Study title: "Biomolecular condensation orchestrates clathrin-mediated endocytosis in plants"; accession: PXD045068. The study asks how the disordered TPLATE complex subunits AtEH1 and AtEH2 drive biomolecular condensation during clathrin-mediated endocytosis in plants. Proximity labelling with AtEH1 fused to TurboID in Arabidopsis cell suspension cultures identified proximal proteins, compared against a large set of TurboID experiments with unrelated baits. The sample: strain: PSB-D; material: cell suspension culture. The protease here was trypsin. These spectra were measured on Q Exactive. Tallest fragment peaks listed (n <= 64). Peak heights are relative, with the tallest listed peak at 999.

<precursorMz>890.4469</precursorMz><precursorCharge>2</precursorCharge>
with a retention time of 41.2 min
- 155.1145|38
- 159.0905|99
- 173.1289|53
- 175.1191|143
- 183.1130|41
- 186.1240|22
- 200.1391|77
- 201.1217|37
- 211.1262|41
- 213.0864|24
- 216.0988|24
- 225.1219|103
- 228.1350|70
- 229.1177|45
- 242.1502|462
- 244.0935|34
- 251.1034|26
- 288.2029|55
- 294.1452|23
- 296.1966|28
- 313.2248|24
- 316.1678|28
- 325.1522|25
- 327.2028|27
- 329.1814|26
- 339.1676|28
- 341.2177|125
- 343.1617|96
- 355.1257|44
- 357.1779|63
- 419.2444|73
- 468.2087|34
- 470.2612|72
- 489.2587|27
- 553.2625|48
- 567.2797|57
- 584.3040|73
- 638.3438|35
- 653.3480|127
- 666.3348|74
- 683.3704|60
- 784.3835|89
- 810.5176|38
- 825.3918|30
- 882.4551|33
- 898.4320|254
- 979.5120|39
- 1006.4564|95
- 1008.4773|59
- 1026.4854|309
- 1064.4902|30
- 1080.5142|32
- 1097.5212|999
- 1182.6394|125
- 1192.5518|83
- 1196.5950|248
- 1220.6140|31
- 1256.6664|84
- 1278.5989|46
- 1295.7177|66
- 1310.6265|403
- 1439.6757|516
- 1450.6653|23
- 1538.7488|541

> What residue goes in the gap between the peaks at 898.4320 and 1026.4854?
Taking the difference yields 128.0534, in agreement with glutamine (Q), residue mass 128.0586.

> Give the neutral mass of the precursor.
1778.879 Da; that is (m/z − 1.00728) times 2.

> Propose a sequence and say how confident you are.
IQVENVAQNMSFMIR (almost certain, 99%)

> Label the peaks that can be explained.
y1 = 175.1191, y2 = 288.2029, y3 = 419.2444, y5 = 653.3480, y6 = 784.3835, y7 = 898.4320, y8 = 1026.4854, y9 = 1097.5212, y10 = 1196.5950, y11 = 1310.6265, y12 = 1439.6757, y13 = 1538.7488, b2 = 242.1502, b3 = 341.2177, b4 = 470.2612, b5 = 584.3040, b6 = 683.3704, y8-H2O = 1008.4773, y14-NH3^2 = 825.3918, b2-NH3 = 225.1219, b5-NH3 = 567.2797, a3 = 313.2248, internal QV-CO = 200.1391, internal VE-CO = 201.1217, internal EN-CO = 216.0988, internal QV = 228.1350, internal VE = 229.1177, internal EN = 244.0935, internal VEN-H2O = 325.1522, internal QVE-H2O = 339.1676, internal VEN = 343.1617, internal QVE = 357.1779

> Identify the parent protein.
Homeobox-leucine zipper protein HDG6 (HDG6, Q9FVI6), residues 486 to 500 (other genes whose proteins hold it: 4).

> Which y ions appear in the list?
y1, y2, y3, y5, y6, y7, y8, y9, y10, y11, y12 and y13.

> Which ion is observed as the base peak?
The peak at m/z 1097.5212 is the ion y9, which here means the last 9 residues (AQNMSFMIR), charge 1+.

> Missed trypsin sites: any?
Zero.